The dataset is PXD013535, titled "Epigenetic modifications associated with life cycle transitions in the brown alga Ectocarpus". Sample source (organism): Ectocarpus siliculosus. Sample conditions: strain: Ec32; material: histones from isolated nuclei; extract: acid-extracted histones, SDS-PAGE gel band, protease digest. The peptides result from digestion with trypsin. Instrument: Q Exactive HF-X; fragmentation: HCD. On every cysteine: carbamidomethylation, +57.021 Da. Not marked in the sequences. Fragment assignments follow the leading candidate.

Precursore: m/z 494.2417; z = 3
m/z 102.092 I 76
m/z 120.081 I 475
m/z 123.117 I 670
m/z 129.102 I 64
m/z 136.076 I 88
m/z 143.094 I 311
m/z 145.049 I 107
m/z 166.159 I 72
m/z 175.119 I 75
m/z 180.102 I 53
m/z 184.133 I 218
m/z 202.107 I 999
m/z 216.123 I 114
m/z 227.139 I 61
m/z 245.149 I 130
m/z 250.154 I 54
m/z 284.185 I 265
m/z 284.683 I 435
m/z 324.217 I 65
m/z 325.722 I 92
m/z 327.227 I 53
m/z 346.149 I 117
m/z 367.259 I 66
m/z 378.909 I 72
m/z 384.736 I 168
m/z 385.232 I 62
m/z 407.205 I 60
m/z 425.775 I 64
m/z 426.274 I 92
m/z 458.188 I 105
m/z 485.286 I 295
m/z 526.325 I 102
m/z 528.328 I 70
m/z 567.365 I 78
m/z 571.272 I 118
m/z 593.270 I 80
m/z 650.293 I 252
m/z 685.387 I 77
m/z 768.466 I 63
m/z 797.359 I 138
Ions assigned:
175.119	y1+
407.205	y3+
593.270	y5+
650.293	y6+
797.359	y7+
458.188	b5+
571.272	b6+
120.081	imm(F)
Top hit: SPSGEIIFGGETMR
Conf.: firm, 99%
Molecular formula: C63H101N17O22S
Mass error: +0.3 ppm
Intensity explained: 20%
Bonds covered: 7 of 13
Protein match: Photosystem II CP43 reaction center protein (psbC, D1J6Z5)
Protein's organism: Ectocarpus siliculosus